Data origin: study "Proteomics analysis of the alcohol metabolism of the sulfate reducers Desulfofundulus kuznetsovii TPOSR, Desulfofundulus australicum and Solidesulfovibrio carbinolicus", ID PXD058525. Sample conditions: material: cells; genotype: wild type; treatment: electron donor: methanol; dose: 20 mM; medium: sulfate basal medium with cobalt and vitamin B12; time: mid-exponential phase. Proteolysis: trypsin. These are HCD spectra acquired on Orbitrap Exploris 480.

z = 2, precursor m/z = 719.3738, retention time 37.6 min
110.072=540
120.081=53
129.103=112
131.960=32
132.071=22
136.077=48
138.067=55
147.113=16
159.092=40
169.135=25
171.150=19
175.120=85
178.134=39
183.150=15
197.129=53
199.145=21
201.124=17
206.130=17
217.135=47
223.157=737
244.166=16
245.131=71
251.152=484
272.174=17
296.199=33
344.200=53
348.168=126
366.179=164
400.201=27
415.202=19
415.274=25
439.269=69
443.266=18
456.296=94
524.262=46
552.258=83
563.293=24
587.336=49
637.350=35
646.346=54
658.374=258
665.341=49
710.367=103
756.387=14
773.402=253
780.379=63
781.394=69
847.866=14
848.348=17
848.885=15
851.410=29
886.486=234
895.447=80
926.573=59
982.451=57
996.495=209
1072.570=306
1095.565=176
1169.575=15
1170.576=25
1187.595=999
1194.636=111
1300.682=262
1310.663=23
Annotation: imm. H = 110.07, imm. W = 159.09, y1+ = 175.12, a2+ = 223.16, b2+ = 251.15, b3-H2O+ = 348.17, b3+ = 366.18, int(IDW) = 415.20, y4-NH3+ = 439.27, y4+ = 456.30, a4+ = 524.26, b4+ = 552.26, y5+ = 587.34, a5+ = 637.35, y6+ = 658.37, b5+ = 665.34, p-H2O++ = 710.37, y7+ = 773.40, b6+ = 780.38, b7+ = 851.41, y8+ = 886.49, b8+ = 982.45, y9+ = 1072.57, y10-H2O+ = 1169.58, y10-NH3+ = 1170.58, y10+ = 1187.60, y11+ = 1300.68
Peptide call: HIDWLDAMPLAR
Conf.: confident, 99%
Other possibilities: none
PTMs: none | Intensity explained: 75% | Backbone bonds with an ion: 9 of 11 | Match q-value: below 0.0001 | Observed mass: 1436.733 Da | Residues whose order the peaks leave open: P9-A11
Further peaks fit a co-eluting peptide: FPVVTNAFGSFPR, 2+, precursor 719.88. Ions: b2+ = 245.13, y2+ = 272.17, b3+ = 344.20, b4+ = 443.27, y5+ = 563.29, y8+ = 895.45, y9+ = 996.50, y10+ = 1095.57, y11+ = 1194.64